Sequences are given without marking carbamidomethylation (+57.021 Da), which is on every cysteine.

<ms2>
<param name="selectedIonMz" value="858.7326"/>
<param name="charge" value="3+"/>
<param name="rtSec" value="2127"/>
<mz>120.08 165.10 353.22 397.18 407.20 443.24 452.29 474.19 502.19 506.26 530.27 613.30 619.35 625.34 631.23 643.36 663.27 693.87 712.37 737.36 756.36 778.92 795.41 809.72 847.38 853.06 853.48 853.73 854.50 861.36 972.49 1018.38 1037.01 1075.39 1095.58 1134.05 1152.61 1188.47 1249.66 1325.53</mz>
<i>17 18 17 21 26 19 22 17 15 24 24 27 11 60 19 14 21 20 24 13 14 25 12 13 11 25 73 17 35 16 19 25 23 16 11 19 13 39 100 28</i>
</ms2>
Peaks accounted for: 443.24 -> y4; 530.27 -> y5 +S; 643.36 -> y6 +L; 853.48 -> y8 +PI; 1095.58 -> y10 +NQ; 1152.61 -> y11 +G; 1249.66 -> y12 +P; 625.34 -> y12^2; 693.87 -> y13^2 +H; 778.92 -> y15^2 +GI; 972.49 -> y19^2; 1037.01 -> y20^2 +E; 737.36 -> y21^3 +H; 1134.05 -> y22^2 +G; 756.36 -> y22^3; 809.72 -> y23^3 +C; 502.19 -> b4; 631.23 -> b5 +E; 1018.38 -> b9; 1075.39 -> b10 +G; 1188.47 -> b11 +I; 1325.53 -> b12 +H; 663.27 -> b12^2; 861.36 -> b16^2; 474.19 -> a4; 853.06 -> precursor-17^3; 397.18 -> internal PGNQ; 452.29 -> internal QPIL; 120.08 -> imm(F)
Call: FCGHENSADGIHPGNQPILSPGNR [0.99]
PTMs: only the fixed ones | Chemical formula: C108H164N36O36S | Calculated mass: 2573.1830 Da | Error: -2.7 ppm | Explained intensity: 77% | Cleavages seen: 15 of 23 | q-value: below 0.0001 | Measured neutral mass: 2573.176 Da | Order not shown by the fragments: N6-D9, N15-Q16, P17-I18, P21-R24

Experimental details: Species: Dicentrarchus labrax. The study characterises the serum proteome of European sea bass by shotgun proteomics and compares serum from fish vaccinated against red-spotted grouper nervous necrosis nodavirus (RGNNV) with serum from unvaccinated fish. The sample: material: blood serum. Digestion enzyme: trypsin. Analysis was carried out on Orbitrap Exploris 480.